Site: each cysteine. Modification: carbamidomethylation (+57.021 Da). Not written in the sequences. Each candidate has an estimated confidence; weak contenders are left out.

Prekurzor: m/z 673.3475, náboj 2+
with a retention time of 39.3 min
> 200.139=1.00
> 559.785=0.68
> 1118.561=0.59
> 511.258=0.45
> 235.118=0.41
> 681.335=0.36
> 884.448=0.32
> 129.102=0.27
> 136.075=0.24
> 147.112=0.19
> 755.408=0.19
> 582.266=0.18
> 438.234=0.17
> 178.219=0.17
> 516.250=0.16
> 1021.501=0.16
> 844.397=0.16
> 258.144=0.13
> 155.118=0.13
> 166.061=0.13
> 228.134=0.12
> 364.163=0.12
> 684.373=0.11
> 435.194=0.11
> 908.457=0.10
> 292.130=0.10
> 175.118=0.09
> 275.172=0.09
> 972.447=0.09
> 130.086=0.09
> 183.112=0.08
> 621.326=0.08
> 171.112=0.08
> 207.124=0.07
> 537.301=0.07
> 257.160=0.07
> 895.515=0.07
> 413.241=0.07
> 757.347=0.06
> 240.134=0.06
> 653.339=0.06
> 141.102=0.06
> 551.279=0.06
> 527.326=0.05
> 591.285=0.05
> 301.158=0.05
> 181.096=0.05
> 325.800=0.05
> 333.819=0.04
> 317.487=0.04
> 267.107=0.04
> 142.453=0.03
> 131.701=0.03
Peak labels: 147.112 -> y1 +K, 275.172 -> y2 +Q, 438.234 -> y3 +Y, 537.301 -> y4 +V, 684.373 -> y5 +F, 755.408 -> y6 +A, 884.448 -> y7 +E, 1021.501 -> y8 +H, 511.258 -> y8^2+, 1118.561 -> y9 +P, 559.785 -> y9^2+, 228.134 -> b2 +NI, 591.285 -> b5 +PHE, 908.457 -> b8 +AFV, 129.102 -> y1-18, 130.086 -> y1-17, 257.160 -> y2-18, 258.144 -> y2-17, 200.139 -> a2, 207.124 -> int PH-28, 235.118 -> int PH, 267.107 -> int HE, 292.130 -> int YQ, 364.163 -> int PHE, 435.194 -> int PHEA, 582.266 -> int PHEAF, 681.335 -> int PHEAFV, 136.075 -> Imm-Y
Suggested sequence: NIPHEAFVYQK
Certainty: 99%
Modified residues: none
Explained intensity: 77%
Bonds covered: 9 of 10
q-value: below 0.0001
Protein match: 4'-phosphopantetheine phosphatase (PANK4, Q9NVE7)
Measured neutral mass: 1344.680 Da
Order not shown by the fragments: N1-I2

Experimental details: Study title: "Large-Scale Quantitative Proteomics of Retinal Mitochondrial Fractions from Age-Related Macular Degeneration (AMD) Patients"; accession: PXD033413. organism=Homo sapiens. Sample conditions: material: retinal pigment epithelium, organelle-enriched fraction; clinical group: early AMD (Minnesota Grading System stage 2). The sample was digested using trypsin. The instrument was Orbitrap Fusion Lumos.